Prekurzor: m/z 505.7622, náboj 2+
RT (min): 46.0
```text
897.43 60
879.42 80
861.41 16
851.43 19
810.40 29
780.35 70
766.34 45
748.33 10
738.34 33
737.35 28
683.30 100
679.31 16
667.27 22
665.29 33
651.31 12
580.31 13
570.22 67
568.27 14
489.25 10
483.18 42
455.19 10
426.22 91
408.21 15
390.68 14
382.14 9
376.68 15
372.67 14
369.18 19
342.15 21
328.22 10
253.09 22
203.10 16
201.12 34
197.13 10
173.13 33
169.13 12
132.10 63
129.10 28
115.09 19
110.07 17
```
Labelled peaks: y1 +L 132.10, y3 +PV 328.22, y5 +HD 580.31, y7 +TE 810.40, y8 +S 897.43, b2 +IS 201.12, b5 +TEH 568.27, b6 +D 683.30, b6 2+ 342.15, b7 +P 780.35, b7 2+ 390.68, b8 +V 879.42, b6-H2O 665.29, b8-H2O 861.41, a2 173.13, a8 851.43, internal PV-CO 169.13, internal PV 197.13, internal HD 253.09, internal EHD 382.14, internal STEH 455.19, internal TEHD 483.18, Imm-H 110.07
Candidate sequences: {"ISTEHDPVL": "99%"}
Modifications: none | Theoretical neutral mass: 1009.5080 Da | Bonds covered: 7 of 8 | Protein match: Enhancer of polycomb homolog 2 (EPC2, Q52LR7) | Location: 465-473 | Organism: Homo sapiens | Observed mass: 1009.510 Da | Residues whose order the peaks leave open: T3-E4

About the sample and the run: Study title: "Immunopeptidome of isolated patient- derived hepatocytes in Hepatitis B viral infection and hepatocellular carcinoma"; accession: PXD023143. Origin (species): Homo sapiens. Conditions of this sample: extract: HLA-I bound peptides (immunoprecipitation). Protease: none. Spectra were acquired by HCD fragmentation; the instrument was Orbitrap Fusion Lumos.